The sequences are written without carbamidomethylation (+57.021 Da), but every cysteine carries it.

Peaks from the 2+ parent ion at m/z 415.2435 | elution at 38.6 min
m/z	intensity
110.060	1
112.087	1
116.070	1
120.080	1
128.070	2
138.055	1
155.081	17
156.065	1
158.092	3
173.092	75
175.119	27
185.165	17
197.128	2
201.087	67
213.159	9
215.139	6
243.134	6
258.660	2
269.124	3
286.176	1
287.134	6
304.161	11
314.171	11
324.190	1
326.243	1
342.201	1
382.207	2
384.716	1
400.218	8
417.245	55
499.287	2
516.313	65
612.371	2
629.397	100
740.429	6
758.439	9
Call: AELVLER (confidence 99%)
Modifications: none | Theoretical neutral mass: 828.4705 Da | Share of listed intensity explained: 93% | Cleavages seen: 6 of 6 | Measured neutral mass: 828.472 Da
Interpreted peaks:
mz,ion
629.40,y5
173.09,a2
201.09,b2
516.31,y4
417.25,y3
175.12,y1
185.17,int. LV-CO
304.16,y2
314.17,b3
758.44,y6
213.16,int. LV
400.22,y3-NH3
740.43,y6-H2O
215.14,int. EL-CO
287.13,y2-NH3
243.13,int. EL
158.09,y1-NH3
499.29,y4-NH3
612.37,y5-NH3
258.66,y4++
286.18,a3
324.19,int. ELV-H2O
342.20,int. ELV
112.09,immonium R-NH3
326.24,int. LVL

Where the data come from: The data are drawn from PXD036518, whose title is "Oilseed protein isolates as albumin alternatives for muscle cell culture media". The sample: organism: Glycine max; material: soybean protein isolate; extract: alkaline extraction, acid precipitation, soluble at pH 7.2, ultrafiltration 3 kDa. Proteins were cut into peptides with trypsin. Fragment spectra were generated by HCD and measured on Orbitrap Exploris 480.